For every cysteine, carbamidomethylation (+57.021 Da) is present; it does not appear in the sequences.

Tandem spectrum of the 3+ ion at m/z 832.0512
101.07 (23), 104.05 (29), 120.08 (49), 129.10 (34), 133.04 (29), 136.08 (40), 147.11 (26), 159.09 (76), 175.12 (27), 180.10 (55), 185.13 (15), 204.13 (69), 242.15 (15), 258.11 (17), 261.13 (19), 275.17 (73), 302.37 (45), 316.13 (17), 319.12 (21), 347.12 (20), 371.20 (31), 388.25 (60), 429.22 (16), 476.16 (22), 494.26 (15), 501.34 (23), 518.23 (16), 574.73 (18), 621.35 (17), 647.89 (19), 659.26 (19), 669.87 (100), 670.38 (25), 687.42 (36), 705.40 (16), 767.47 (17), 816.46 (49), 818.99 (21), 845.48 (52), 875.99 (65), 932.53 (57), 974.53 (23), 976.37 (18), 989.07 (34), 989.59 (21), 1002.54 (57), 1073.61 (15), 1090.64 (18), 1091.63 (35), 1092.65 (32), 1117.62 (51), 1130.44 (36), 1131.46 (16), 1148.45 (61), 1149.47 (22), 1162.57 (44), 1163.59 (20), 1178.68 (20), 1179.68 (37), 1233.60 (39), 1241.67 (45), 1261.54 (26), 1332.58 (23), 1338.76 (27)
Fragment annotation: {"147.11": "y1 +K", "204.13": "y2 +G", "275.17": "y3 +A", "388.25": "y4 +L", "501.34": "y5 +L", "687.42": "y6 +W", "816.46": "y7 +E", "1002.54": "y8 +W", "1162.57": "y9 +C", "1233.60": "y10 +A", "659.26": "b5", "976.37": "b8 +GME", "1148.45": "b10 +TA", "574.73": "b10²⁺", "1261.54": "b11 +L", "1332.58": "b12 +A", "129.10": "y1-H2O", "670.38": "y6-NH3", "1130.44": "b10-H2O", "185.13": "int. AL", "242.15": "int. LAG", "316.13": "int. WE", "319.12": "int. CW-CO", "347.12": "int. CW", "429.22": "int. EWL", "476.16": "int. CWE", "104.05": "imm. M", "120.08": "imm. F", "133.04": "imm. C(cam)", "159.09": "imm. W", "1163.59": "y9+i"}
Putative peptide: MFNEHGMETALACWEWLLAGK (prob. 99%)
Theoretical neutral mass: 2493.1279 Da
Precursor error: +1.5 ppm
Share of listed intensity explained: 50%
Bond coverage: 13 of 20
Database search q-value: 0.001
Precursor neutral mass: 2493.132 Da
Residues the ladder does not order: M1-H5, G6-E8, T9-A10

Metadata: Species in the dataset: Mus musculus and Rattus norvegicus. Protease for the digest: trypsin. Fragmented using HCD.